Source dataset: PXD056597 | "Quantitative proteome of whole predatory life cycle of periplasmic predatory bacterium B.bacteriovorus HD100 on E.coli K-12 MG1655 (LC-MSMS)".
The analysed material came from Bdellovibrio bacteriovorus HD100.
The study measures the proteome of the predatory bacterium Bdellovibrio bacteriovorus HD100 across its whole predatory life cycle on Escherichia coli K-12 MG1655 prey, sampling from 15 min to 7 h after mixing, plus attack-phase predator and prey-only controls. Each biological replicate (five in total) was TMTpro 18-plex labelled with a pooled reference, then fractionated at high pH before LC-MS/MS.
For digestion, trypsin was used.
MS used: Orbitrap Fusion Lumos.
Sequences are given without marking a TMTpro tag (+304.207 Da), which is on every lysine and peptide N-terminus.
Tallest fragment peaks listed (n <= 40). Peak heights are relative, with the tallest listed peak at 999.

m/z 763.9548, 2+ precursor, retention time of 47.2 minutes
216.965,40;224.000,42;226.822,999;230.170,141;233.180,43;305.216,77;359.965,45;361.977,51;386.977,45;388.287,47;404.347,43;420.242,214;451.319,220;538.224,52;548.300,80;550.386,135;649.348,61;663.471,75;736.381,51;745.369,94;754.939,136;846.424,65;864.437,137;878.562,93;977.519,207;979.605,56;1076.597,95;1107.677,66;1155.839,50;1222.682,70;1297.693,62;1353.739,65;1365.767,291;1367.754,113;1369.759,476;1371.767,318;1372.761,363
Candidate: DQTSQIVK
Assignment confidence: almost certain, 99%
Mods: only the fixed ones
Elemental formula: C54[13C]14H117N13[15N]4O21
Theoretical neutral mass: 1525.8961 Da
Matched intensity: 34%
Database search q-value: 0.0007
Protein: Small ribosomal subunit protein uS15 (rpsO, Q6MMS3)
Residues: 6-13
Species: Bdellovibrio bacteriovorus
Measured neutral mass: 1525.895 Da
Peak assignments:
- 305.216: intact tag
- 420.242: b1
- 451.319: y1
- 548.300: b2
- 550.386: y2
- 649.348: b3
- 663.471: y3
- 736.381: b4
- 754.939: precursor-H2O²⁺
- 846.424: b5-H2O
- 864.437: b5
- 878.562: y5
- 977.519: b6
- 979.605: y6
- 1076.597: b7
- 1107.677: y7